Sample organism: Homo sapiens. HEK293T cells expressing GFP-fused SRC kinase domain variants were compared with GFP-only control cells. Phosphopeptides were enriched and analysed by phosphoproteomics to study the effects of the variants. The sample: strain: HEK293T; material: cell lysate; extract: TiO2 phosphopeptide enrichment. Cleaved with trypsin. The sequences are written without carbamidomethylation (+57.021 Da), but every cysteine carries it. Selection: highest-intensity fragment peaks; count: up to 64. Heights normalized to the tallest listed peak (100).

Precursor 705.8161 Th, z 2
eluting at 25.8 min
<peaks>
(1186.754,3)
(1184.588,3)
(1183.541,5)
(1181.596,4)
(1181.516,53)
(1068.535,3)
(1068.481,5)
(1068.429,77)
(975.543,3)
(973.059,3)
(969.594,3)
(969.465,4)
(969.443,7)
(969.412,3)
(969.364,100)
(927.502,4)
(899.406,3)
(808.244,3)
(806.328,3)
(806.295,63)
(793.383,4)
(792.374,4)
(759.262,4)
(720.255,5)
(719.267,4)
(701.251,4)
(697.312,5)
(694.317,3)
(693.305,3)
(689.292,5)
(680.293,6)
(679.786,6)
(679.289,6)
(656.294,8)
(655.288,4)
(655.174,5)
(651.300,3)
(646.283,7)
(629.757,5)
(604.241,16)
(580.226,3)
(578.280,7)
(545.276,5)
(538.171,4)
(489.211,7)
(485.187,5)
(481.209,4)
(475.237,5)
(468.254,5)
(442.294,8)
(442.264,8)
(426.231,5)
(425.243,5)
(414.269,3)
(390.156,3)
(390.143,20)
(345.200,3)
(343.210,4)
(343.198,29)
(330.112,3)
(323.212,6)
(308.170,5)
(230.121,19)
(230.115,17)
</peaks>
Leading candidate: TQIVYSDDVY[Phospho]K, almost certain, 99%
Modifications: phosphorylation on Y10
Chemical formula: C60H92N13O24P
Monoisotopic mass: 1409.6116 Da
Precursor mass error: +4.3 ppm
Intensity explained: 67%
Organism: Homo sapiens
Ion assignments: 390.143 is y2, 489.211 is y3, 604.241 is y4, 719.267 is y5, 806.295 is y6, 969.364 is y7, 485.187 is y7^2, 1068.429 is y8, 1181.516 is y9, 655.288 is y10^2, 230.115 is b2, 343.198 is b3, 442.264 is b4, 701.251 is y5-H2O, 646.283 is y10-H2O^2, 425.243 is b4-NH3, 414.269 is a4, 697.312 is prec-NH3^2